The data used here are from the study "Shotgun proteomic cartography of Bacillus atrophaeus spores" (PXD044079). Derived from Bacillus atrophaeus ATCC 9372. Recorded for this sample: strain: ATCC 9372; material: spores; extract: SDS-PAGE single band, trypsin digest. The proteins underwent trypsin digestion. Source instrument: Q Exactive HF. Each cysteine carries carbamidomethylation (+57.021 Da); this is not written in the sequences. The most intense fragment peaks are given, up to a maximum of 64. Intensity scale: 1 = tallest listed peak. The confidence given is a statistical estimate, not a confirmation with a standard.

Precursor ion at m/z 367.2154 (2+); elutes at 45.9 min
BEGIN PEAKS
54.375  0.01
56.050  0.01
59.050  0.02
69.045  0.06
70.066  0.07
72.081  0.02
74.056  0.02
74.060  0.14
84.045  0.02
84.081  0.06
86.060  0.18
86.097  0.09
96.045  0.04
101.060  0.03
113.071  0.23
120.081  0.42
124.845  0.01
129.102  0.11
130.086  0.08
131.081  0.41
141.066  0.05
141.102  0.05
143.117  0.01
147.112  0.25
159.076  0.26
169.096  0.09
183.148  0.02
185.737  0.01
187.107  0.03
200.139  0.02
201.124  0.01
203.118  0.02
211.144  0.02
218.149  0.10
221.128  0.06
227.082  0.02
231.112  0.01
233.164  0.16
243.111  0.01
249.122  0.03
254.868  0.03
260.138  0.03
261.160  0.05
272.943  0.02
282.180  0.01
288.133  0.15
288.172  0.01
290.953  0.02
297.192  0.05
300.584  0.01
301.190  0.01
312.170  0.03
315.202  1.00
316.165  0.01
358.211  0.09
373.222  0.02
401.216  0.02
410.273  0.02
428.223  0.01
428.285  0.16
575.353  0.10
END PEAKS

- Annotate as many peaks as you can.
  * 147.112 = y1
* 218.149 = y2
* 315.202 = y3
* 428.285 = y4
* 575.353 = y5
* 159.076 = b2
* 129.102 = y1-H2O
* 130.086 = y1-NH3
* 200.139 = y2-H2O
* 201.124 = y2-NH3
* 297.192 = y3-H2O
* 410.273 = y4-H2O
* 141.066 = b2-H2O
* 288.133 = b3-H2O
* 401.216 = b4-H2O
* 131.081 = a2
* 358.211 = precursor-H2O++
* 141.102 = internal PA-CO
* 169.096 = internal PA
* 183.148 = internal LP-CO
* 211.144 = internal LP
* 221.128 = internal TF-CO
* 231.112 = internal TF-H2O
* 233.164 = internal FL-CO
* 249.122 = internal TF
* 261.160 = internal FL
* 282.180 = internal LPA
* 70.066 = P immonium
* 74.060 = T immonium
* 84.081 = K-NH3 immonium
* 86.097 = L/I immonium
* 120.081 = F immonium

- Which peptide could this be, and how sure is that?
  #1 GTFLPAK [99%]